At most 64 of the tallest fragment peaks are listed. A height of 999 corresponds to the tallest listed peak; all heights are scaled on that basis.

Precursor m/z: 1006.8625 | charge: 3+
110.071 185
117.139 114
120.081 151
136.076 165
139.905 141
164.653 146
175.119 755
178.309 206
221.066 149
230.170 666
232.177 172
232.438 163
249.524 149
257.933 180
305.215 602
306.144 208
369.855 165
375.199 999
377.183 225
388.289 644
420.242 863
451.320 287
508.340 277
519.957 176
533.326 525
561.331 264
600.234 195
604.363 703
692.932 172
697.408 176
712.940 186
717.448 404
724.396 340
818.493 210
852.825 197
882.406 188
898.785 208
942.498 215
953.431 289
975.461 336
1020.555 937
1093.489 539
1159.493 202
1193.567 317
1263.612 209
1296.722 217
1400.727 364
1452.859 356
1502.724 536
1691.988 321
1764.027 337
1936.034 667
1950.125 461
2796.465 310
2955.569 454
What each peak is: 175.119 (y(1) +R) | 375.199 (y(3) +AE) | 953.431 (y(9)) | 420.242 (b(1) +[TMTpro]-D) | 533.326 (b(2) +I) | 604.363 (b(3) +A) | 717.448 (b(4) +I) | 818.493 (b(5) +T) | 1020.555 (b(7) +SD) | 1452.859 (b(8) +K[TMTpro]) | 1691.988 (b(11) +PAA) | 1093.489 (y(11)-CH4SO) | 1502.724 (y(16)-CH4SO) | 120.081 (immonium F) | 305.215 (whole tag)
Matches: {"[TMTpro]-DIAITSDK[TMTpro]PAAAVGM[Oxidation]AGSFTDAER": 0.99}
PTMs: a TMTpro tag on the N-terminus, a TMTpro tag on K8 and oxidation on M15; Matched intensity: 44%; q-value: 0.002; Protein: Kinesin-1 heavy chain (Kif5b, Q61768); Protein positions: 395-418; Observed mass: 3017.566 Da

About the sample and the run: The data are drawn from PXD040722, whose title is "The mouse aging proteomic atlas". Biological source: Mus musculus. Sample details: strain: C57BL/6J; genotype: wild type; mixed in run: ages 6, 15, 24 and 30 months. enzyme=trypsin. Source instrument: Orbitrap Fusion Lumos.